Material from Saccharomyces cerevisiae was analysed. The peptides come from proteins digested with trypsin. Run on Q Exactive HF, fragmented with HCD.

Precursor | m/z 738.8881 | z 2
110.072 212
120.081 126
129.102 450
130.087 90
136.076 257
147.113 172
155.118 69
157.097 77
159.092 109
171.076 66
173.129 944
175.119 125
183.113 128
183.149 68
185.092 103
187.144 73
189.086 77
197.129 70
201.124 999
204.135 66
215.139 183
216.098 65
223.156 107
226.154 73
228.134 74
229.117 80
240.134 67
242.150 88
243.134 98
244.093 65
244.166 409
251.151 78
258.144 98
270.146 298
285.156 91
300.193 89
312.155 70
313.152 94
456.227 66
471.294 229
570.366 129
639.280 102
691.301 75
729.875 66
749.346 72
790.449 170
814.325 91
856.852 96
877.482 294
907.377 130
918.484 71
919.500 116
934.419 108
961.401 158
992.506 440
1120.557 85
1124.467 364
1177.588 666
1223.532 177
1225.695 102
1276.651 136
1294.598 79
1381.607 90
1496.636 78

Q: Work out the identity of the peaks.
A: 147.113 (y(1)); 244.166 (y(2)); 471.294 (y(5)); 570.366 (y(6)); 790.449 (y(8)); 877.482 (y(9)); 992.506 (y(10)); 1120.557 (y(11)); 1177.588 (y(12)); 1276.651 (y(13)); 201.124 (b(2)); 300.193 (b(3)); 129.102 (y(1)-H2O); 130.087 (y(1)-NH3); 226.154 (y(2)-H2O); 183.113 (b(2)-H2O); 173.129 (a(2)); 729.875 (parent-H2O²⁺); 157.097 (VG internal); 216.098 (QD-CO internal); 228.134 (GGL internal); 244.093 (QD internal); 285.156 (VGQ internal); 136.076 (imm Y)

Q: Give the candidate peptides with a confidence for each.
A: SLVGQDSGYVGGLPK (confidence 0.99)

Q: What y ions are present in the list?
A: y1, y2, y5, y6, y8, y9, y10, y11, y12 and y13.

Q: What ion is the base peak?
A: The signal at m/z 201.124 corresponds to b(2), namely the first 2 residues (SL), charge 1+.